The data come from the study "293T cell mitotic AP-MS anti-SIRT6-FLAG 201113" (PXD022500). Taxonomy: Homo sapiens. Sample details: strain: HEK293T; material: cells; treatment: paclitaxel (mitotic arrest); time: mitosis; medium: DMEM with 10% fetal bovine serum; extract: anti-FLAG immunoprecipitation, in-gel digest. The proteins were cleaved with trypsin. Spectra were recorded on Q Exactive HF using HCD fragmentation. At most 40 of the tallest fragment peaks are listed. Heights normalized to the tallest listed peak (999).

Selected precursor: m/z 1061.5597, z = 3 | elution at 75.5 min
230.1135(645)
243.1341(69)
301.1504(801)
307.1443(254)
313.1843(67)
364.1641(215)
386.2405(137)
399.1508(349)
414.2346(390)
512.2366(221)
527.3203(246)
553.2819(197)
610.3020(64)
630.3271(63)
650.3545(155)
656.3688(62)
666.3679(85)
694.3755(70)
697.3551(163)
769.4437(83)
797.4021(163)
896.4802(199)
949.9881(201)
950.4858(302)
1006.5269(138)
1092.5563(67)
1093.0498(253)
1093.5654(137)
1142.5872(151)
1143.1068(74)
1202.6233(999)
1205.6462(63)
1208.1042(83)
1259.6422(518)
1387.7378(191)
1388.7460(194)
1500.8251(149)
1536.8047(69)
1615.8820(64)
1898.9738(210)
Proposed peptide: TQAILLEMVGDLPDADIKPPE[Carbamidomethyl]NVLFVC[Carbamidomethyl]K (prob. 55%); else TQAILLEMVGDLPDADIK[Carbamidomethyl]PPENVLFVC[Carbamidomethyl]K (prob. 10%); else something else (prob. 35%)
Neutral mass: 3181.657 Da
Peaks accounted for under the best match: b3 at 301.1504 | b2 at 230.1135 | y10 at 1259.6422 | b4 at 414.2346 | internal-PDAD at 399.1508 | y16++ 13C at 950.4858 | y2 at 307.1443 | b5 at 527.3203 | internal-PDADI at 512.2366 | y16 at 1898.9738 | y16++ at 949.9881 | y4 at 553.2819 | y11 13C at 1388.7460 | y11 at 1387.7378 | y12 at 1500.8251 | y17++ at 1006.5269 | a4 at 386.2405 | y5 at 666.3679 | b7 at 769.4437 | y11++ at 694.3755 | internal-LE at 243.1341 | y19++ at 1092.5563 | y10++ at 630.3271